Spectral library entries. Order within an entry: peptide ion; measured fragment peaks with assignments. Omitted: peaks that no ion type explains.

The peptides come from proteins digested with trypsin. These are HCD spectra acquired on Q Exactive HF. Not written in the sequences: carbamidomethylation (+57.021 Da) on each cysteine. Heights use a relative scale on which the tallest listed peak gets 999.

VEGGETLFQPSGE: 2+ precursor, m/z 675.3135
101.071 149 immonium Q
102.055 101 immonium E
120.081 187 immonium F
130.050 50 y1-H2O
148.060 265 y1
187.071 114 y2-H2O
201.123 149 a2
205.082 204 y2
229.118 95 b2
242.112 91 int(PSG)
292.113 177 y3
371.154 112 y4-H2O
389.166 999 y4
499.215 160 y5-H2O
517.225 47 y5
686.336 110 b7
Confidence: 0.99

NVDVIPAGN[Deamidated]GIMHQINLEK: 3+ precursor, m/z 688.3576
101.071 59 immonium Q
102.055 66 immonium E
104.053 50 immonium M
129.102 102 y1-H2O
130.086 52 y1-NH3
141.102 302 int(PA-CO)
147.113 209 y1
169.097 283 int(PA)
185.164 56 int(VI-CO)
186.124 999 a2
187.108 135 int(VD-CO)
197.092 65 b2-NH3
213.159 71 int(VI)
214.118 603 b2
215.102 299 int(VD)
226.118 68 int(PAG)
312.119 54 b3-NH3
328.186 216 int(DVI)
329.146 781 b3
341.145 176 int(PAGN[Deamidated])
428.213 325 b4
503.283 73 y4
511.252 74 int(PAGN[Deamidated]GI)
591.821 91 y10++
677.844 103 y12++
713.354 157 y13++
753.370 72 y14-NH3++
761.886 901 y14++
818.425 91 y15++
1182.628 97 y10
1354.665 91 y12
Confidence: 0.95

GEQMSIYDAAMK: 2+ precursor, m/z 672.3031
101.071 962 immonium Q
102.055 100 immonium E
104.053 48 immonium M
129.102 571 y1-H2O
130.086 220 y1-NH3
136.075 237 immonium Y
147.113 345 y1
159.077 629 a2
173.128 98 int(SI-CO)
187.071 818 b2
201.123 81 int(SI)
240.097 48 int(EQ-H2O)
258.108 185 int(EQ)
278.154 215 y2
297.120 84 b3-H2O
315.130 731 b3
349.189 263 y3
350.132 75 int(YDA)
420.226 399 y4
421.172 69 int(YDAA)
535.256 338 y5
570.264 369 y10-H2O++
698.316 748 y6
811.399 366 y7
880.411 198 y8-H2O
898.433 999 y8
1029.477 441 y9
1157.519 69 y10
Confidence: 0.99